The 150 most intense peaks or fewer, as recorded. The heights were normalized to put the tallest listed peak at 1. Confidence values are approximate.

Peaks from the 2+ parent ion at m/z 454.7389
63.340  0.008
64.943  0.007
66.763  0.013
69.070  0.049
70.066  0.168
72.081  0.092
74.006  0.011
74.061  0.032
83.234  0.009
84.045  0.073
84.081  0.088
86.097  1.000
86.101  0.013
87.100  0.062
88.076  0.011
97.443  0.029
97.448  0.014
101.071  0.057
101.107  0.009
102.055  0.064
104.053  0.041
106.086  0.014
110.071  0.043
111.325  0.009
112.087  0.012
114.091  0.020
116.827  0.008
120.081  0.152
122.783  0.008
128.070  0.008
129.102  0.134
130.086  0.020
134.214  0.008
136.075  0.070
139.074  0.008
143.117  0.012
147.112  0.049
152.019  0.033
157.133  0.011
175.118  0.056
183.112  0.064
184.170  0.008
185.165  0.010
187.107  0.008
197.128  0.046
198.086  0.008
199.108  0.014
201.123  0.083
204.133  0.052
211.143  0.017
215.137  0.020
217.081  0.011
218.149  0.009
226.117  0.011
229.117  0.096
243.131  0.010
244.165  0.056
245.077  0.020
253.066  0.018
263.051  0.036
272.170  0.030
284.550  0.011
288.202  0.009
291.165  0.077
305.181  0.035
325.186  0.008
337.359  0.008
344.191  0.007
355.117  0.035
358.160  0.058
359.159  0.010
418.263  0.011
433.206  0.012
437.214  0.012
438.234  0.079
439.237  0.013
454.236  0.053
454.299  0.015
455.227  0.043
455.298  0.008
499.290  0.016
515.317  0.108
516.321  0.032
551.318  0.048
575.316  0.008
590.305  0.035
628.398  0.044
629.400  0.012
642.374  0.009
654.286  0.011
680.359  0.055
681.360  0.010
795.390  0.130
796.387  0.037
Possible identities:
1) IDELFSGK: secure
Chemical formula: C41H65N9O14
Monoisotopic mass: 907.4651 Da
Cleavages seen: 7 of 7
Species: Mus musculus
Neutral mass: 907.463 Da
Labelled peaks: imm(E-H2O) = 84.045, imm(K-NH3) = 84.081, imm(L/I) = 86.097, imm(L/I) isotope = 87.100, imm(K) = 101.107, imm(E) = 102.055, imm(F) = 120.081, y1-H2O = 129.102, y1-NH3 = 130.086, y1 = 147.112, y2-NH3 = 187.107, a2 = 201.123, y2 = 204.133, internal DE-CO = 217.081, b2 = 229.117, internal DE = 245.077, y3 = 291.165, b3 = 358.160, b3 isotope = 359.159, y4 = 438.234, y4 isotope = 439.237, y5 = 551.318, y6 = 680.359, y6 isotope = 681.360, y7 = 795.390, y7 isotope = 796.387

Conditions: Derived from Mus musculus. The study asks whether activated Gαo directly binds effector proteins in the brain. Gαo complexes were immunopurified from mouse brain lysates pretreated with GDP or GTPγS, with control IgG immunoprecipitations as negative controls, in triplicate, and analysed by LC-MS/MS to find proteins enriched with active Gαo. Conditions of this sample: material: whole brain lysate immunoprecipitate; treatment: control IgG IP; extract: gel plug in-gel tryptic digest. Proteolysis: trypsin. Instrument = Q Exactive Plus; fragmentation = HCD.